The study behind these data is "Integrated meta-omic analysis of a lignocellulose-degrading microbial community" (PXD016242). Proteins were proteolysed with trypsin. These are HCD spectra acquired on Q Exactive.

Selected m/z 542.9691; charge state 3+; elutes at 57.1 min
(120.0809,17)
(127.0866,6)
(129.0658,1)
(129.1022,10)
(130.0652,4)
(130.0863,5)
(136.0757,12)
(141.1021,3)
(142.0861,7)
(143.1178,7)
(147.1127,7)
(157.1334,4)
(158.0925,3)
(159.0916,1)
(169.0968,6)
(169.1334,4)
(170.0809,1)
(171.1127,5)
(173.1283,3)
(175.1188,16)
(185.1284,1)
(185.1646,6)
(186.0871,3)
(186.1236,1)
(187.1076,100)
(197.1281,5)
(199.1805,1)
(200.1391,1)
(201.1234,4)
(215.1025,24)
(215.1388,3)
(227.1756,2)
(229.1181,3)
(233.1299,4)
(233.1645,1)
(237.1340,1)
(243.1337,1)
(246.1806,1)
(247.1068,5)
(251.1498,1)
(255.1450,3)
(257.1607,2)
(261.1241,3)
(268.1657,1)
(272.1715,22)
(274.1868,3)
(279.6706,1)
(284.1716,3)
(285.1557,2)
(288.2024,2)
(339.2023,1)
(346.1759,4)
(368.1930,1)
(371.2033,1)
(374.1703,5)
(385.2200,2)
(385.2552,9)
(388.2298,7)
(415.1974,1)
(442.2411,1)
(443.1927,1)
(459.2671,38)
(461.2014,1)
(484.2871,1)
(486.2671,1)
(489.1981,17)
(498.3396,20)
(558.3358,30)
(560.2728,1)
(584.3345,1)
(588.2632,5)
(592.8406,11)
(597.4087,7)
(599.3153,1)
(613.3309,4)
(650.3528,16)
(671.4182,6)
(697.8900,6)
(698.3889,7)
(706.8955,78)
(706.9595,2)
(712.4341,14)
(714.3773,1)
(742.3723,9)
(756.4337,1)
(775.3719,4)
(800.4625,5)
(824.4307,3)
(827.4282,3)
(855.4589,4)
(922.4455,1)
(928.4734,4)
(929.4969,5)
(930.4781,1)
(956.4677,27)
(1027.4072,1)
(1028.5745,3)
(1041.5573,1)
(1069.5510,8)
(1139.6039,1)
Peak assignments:
175.1188 → y1
274.1868 → y2
388.2298 → y3
459.2671 → y4
558.3358 → y5
279.6706 → y5++
671.4182 → y6
800.4625 → y7
929.4969 → y8
1028.5745 → y9
592.8406 → y10++
650.3528 → y11++
706.8955 → y12++
756.4337 → y13++
215.1025 → b2
599.3153 → b5
698.3889 → b6
827.4282 → b7
956.4677 → b8
1069.5510 → b9
158.0925 → y1-NH3
257.1607 → y2-NH3
371.2033 → y3-NH3
442.2411 → y4-NH3
697.8900 → y12-H2O++
187.1076 → a2
928.4734 → a8
1041.5573 → a9
143.1178 → VA-CO internal
171.1127 → VA internal
186.0871 → AN internal
201.1234 → LD-CO internal
215.1388 → EI-CO internal
229.1181 → LD internal
243.1337 → EI internal
285.1557 → VAN internal
385.2200 → LDR internal
484.2871 → VLDR internal
Best match: DVLDRVEEIVANVR (99%)
Modifications: none
Monoisotopic mass: 1625.8737 Da
Matched intensity: 61%
Bond coverage: 13 of 13
From protein: Histidinol dehydrogenase (hisD, A3DJF1)
Protein positions: 29-42
Protein's organism: Acetivibrio thermocellus
Measured neutral mass: 1625.885 Da